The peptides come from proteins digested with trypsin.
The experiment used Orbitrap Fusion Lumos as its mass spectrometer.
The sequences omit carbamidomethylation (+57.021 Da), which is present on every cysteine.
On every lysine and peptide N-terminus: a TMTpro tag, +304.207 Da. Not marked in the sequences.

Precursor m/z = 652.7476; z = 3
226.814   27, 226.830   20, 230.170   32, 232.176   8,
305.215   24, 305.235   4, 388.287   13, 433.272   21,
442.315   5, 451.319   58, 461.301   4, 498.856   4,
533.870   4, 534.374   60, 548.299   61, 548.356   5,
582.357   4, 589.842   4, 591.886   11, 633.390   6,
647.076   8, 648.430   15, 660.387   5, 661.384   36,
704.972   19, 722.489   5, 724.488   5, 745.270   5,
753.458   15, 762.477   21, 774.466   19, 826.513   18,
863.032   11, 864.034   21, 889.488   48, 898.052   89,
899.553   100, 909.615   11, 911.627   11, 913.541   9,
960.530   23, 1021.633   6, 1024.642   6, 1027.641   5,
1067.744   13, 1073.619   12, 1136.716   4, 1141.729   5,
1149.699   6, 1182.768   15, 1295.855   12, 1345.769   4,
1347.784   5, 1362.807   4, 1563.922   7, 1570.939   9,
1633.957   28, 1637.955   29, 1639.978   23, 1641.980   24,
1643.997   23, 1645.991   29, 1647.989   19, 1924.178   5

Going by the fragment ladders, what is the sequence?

Neutral mass 1955.221 Da (precursor m/z 652.7476, 3+).

y series, read from the C-terminus, starting from water plus a proton (19.018):
y1 451.319: +432.301 = K(+304.21)
y 1067.744: +616.425 = residues left unassigned
y 1182.768: +115.024 = D
y 1295.855: +113.087 = L/I
From the last y ion to the intact peptide (MH+): 660.37 = residues left unassigned

b series from the N-terminal end, starting value H+ (1.007):
b1 433.272: +432.265 = Q with the terminal +304.21
b2 548.299: +115.027 = D
b3 661.384: +113.085 = L/I
b4 774.466: +113.082 = L/I
b5 889.488: +115.022 = D
b6 960.530: +71.042 = A
b7 1073.619: +113.089 = L/I
Final b -> MH+ less water: 864.60 = perhaps K(+304.21) + K(+304.21)

Across the two ladders, b 1073.619 to the complement of y 451.319: 432.30 = K(+304.21)

The matched peptide is QDIIDALKK, calculated mass 1955.224 Da. The masses do not tell L from I, so that choice is not read from the ladders.

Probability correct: 99%
Identified fragments: 451.319 = y1, 442.315 = y2²⁺, 498.856 = y3²⁺, 1067.744 = y4, 534.374 = y4²⁺, 1182.768 = y5, 591.886 = y5²⁺, 1295.855 = y6, 648.430 = y6²⁺, 704.972 = y7²⁺, 762.477 = y8²⁺, 433.272 = b1, 548.299 = b2, 661.384 = b3, 774.466 = b4, 889.488 = b5, 960.530 = b6, 1073.619 = b7, 753.458 = b8²⁺, 633.390 = a3, 647.076 = prec-NH3³⁺, 305.215 = whole tag